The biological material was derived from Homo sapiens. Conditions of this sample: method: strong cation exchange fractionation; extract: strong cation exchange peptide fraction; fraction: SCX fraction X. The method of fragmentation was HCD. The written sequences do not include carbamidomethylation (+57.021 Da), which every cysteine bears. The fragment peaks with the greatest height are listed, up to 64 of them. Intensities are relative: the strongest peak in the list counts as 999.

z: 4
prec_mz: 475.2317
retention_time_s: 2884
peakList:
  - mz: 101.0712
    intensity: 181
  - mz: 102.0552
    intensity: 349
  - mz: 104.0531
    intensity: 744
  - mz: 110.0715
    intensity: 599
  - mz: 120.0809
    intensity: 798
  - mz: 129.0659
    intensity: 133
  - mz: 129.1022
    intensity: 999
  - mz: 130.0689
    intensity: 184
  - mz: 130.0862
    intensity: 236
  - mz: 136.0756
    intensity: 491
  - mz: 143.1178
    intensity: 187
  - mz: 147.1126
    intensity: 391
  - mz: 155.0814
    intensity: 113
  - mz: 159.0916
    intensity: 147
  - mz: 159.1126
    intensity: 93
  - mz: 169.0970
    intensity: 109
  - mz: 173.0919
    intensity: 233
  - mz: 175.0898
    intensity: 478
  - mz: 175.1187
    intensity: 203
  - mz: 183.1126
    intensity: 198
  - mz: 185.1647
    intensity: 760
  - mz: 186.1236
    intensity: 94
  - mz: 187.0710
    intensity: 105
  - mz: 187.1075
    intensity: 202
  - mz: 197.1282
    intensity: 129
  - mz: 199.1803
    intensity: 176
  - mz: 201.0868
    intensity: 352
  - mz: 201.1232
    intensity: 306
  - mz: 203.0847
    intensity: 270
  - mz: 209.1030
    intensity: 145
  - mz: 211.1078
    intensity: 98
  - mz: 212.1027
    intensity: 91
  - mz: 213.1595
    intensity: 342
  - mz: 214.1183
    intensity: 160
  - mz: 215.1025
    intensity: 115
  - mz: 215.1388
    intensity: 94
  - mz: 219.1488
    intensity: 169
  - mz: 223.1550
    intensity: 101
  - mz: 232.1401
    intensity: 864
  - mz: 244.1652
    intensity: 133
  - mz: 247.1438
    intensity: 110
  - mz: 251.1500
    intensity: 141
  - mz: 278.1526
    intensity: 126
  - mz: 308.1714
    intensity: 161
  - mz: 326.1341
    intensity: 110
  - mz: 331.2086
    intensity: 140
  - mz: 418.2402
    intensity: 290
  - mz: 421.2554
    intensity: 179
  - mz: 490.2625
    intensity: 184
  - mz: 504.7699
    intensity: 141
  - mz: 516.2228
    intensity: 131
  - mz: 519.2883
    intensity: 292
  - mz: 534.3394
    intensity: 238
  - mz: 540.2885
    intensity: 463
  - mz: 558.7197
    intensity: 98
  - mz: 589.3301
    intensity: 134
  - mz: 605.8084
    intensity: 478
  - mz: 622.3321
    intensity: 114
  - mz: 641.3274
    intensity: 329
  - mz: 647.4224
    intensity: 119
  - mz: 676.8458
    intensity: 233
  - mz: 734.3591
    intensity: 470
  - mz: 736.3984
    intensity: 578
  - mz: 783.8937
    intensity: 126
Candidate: MAEVDAAMAARPHSIDGR
Probability: 99%
Other contenders: none
Mods: none
Formula: C77H128N26O26S2
Matched intensity: 34%
Bonds covered: 10 of 17
Species: Homo sapiens
Order not fixed by the main ion series: M1-A2, A10-D16
Explained peaks: {"102.0552": "imm. E", "104.0531": "imm. M", "110.0715": "imm. H", "175.0898": "a2+", "175.1187": "y1+", "203.0847": "b2+", "232.1401": "y2+", "504.7699": "y9++", "540.2885": "y10++", "605.8084": "y11++", "641.3274": "y12++", "676.8458": "y13++", "734.3591": "y14++", "783.8937": "y15++"}